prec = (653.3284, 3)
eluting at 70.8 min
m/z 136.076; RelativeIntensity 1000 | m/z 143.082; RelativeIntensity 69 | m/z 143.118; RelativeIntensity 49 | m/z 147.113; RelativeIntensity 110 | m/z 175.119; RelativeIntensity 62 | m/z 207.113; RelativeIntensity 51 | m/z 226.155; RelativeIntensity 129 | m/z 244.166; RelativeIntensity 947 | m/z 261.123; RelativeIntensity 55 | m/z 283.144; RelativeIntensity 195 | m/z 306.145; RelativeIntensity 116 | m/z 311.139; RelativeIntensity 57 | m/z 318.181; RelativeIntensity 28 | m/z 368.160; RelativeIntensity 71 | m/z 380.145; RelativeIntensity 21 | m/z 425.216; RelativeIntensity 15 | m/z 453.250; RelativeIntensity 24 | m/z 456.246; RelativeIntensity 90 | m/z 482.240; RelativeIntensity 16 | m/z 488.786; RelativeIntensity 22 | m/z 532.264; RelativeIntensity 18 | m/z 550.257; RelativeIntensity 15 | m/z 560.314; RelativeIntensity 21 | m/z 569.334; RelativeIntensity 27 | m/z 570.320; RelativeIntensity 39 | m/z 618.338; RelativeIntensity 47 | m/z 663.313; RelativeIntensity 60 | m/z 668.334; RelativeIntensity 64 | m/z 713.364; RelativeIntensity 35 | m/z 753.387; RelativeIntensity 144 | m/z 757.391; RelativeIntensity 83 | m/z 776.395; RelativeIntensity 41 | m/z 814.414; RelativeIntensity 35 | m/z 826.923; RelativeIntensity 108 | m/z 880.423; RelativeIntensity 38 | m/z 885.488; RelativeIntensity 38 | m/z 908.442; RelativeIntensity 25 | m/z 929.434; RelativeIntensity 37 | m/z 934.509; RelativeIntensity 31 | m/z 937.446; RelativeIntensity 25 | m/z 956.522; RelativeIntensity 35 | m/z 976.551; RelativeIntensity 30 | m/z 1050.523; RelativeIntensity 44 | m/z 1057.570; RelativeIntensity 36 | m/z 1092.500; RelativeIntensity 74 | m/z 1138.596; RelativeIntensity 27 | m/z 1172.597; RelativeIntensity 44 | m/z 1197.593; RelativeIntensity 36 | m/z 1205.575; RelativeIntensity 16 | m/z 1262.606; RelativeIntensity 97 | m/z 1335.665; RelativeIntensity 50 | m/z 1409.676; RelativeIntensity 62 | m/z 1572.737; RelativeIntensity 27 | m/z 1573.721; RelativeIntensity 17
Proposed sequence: AAYFGIYDTAKGMLPDPK 0.99
Modifications: none
Elemental formula: C91H136N20O26S
Calculated mass: 1956.9655 Da
Error: -1.1 ppm
Intensity explained: 74%
Bonds covered: 13 of 17
From protein: ADP/ATP translocase 2 (Slc25a5, P51881)
Position in protein: 189-206
Protein's organism: Mus musculus
Order not fixed by the main ion series: G5-I6, G12-M13, P15-D16
Ions assigned: y1 at 147.113 | y2 at 244.166 | y4 at 456.246 | y5 at 569.334 | y7 at 757.391 | y8 at 885.488 | y9 at 956.522 | y10 at 1057.570 | y11 at 1172.597 | y12 at 1335.665 | y12++ at 668.334 | y14++ at 753.387 | y15++ at 826.923 | b2 at 143.082 | b3 at 306.145 | y2-H2O at 226.155 | int(YF-CO) at 283.144 | int(YF) at 311.139 | int(FGI) at 318.181 | int(YFG) at 368.160 | int(YDT) at 380.145 | imm Y at 136.076

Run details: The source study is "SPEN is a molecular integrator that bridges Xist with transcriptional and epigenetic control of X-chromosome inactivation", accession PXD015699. This sample is of Mus musculus origin. Recorded for this sample: material: nuclear extract; extract: GFP-trap immunoprecipitate. Protein cleavage by trypsin. Run on Q Exactive HF-X, fragmented with HCD.